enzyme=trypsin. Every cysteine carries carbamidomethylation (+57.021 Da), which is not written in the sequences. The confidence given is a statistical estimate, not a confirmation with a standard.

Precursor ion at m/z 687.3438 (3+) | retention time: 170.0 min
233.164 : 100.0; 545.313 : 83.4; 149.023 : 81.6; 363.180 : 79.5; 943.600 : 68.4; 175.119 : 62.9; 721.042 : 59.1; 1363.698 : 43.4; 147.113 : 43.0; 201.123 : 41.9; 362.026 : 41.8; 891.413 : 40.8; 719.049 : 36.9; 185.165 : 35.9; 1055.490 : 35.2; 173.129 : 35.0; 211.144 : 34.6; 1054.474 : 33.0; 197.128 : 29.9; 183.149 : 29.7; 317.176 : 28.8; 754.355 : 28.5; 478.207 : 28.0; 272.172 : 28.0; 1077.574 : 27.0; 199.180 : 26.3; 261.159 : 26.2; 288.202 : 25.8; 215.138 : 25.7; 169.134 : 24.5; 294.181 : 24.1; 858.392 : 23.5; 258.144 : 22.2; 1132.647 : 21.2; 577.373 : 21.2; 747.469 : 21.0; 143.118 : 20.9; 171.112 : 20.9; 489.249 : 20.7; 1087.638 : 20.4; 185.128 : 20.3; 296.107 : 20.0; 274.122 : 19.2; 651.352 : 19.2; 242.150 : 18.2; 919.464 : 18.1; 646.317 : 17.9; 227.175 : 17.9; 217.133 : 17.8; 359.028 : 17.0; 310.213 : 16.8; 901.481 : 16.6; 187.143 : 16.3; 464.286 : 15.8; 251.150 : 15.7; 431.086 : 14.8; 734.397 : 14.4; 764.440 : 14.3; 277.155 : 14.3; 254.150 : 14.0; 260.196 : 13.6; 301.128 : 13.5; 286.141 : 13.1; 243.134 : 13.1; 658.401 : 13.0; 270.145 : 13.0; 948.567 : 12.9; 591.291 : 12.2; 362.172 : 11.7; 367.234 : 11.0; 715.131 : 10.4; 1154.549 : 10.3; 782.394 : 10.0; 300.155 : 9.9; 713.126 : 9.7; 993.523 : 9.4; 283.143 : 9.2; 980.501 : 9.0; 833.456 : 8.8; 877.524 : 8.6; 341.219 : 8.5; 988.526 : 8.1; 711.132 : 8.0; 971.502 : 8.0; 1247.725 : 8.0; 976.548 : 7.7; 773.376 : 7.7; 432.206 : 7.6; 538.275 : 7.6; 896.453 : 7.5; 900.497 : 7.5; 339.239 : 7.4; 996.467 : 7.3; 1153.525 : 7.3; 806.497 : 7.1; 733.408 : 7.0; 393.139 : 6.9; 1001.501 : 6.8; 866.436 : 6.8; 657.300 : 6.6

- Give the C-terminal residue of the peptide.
  Arginine (R).

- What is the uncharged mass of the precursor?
  Using (m/z − 1.00728) × 3, the mass is 2059.010 Da.

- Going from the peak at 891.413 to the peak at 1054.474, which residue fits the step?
  The difference is 163.061, which corresponds to tyrosine (Y), residue mass 163.063.

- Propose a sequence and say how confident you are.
  FILCYPLVYHYLN[Deamidated]GMR
Probability: 0.99

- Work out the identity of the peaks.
  175.119 = y1, 233.164 = a2, 261.159 = b2, 286.141 = internal-LN[Deamidated]G, 310.213 = internal-PLV, 363.180 = y3, 478.207 = y4, 591.291 = y5, 754.355 = y6, 891.413 = y7, 988.526 = b8-H2O, 1054.474 = y8

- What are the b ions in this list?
  b2.

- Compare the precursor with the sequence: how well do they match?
  The calculated value is m/z 687.3426, and the resulting error is +1.8 ppm.

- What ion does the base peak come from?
  That peak, m/z 233.164, is a2: the first 2 residues (FI), charge 1+, minus CO.

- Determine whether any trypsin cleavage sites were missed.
  Missed cleavages: none.